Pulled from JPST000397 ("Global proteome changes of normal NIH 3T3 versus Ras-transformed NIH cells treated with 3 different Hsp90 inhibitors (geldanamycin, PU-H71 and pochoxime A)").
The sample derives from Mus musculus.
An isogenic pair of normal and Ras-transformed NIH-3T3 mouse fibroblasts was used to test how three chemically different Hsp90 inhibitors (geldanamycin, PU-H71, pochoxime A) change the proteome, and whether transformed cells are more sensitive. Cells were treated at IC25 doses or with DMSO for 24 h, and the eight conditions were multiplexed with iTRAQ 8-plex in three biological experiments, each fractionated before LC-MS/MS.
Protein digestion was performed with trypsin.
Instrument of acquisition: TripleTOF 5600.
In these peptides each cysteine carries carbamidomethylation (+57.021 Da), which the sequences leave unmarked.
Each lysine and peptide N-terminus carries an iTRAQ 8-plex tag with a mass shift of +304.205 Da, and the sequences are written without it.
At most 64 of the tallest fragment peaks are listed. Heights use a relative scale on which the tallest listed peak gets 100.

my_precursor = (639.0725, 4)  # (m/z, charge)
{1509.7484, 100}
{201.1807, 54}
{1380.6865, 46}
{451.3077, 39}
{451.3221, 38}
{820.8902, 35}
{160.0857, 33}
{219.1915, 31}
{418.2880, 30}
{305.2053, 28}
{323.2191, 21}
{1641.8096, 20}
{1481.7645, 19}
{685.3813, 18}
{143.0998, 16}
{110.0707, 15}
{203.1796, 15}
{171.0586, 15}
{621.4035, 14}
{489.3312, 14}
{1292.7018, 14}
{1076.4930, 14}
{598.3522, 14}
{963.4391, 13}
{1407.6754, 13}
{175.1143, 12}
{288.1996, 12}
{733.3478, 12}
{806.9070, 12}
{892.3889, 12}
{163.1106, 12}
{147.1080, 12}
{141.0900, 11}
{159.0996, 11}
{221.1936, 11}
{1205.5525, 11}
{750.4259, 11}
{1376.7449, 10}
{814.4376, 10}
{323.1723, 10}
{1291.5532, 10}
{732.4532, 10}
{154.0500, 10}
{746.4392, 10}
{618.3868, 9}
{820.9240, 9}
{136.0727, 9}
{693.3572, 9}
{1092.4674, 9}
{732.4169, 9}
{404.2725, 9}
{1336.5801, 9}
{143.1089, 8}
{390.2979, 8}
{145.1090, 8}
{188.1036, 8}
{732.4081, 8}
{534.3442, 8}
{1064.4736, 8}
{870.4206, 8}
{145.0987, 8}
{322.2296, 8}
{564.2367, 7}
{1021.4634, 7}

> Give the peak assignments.
m/z 451.3221: y1 +K
m/z 598.3522: y2 +M[+15.9949]
m/z 685.3813: y3 +S
m/z 814.4376: y4 +E
m/z 489.3312: b2 +LA
m/z 618.3868: b3 +E
m/z 746.4392: b4 +Q
m/z 1380.6865: b9
m/z 1509.7484: b10 +E
m/z 820.8902: b11^2 +M
m/z 870.4206: b12^2 +V
m/z 750.4259: y4-64
m/z 390.2979: a1
m/z 564.2367: int. ERYD

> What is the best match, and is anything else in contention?
LAEQAERYDEMVESM[+15.9949]K
Assignment confidence: near certain, 99%
Competing matches: none in contention

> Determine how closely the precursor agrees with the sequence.
The deviation from the calculated m/z of 639.0751 is -4.0 ppm.

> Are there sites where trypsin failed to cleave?
Yes, 1; the enzyme did not cut after R7.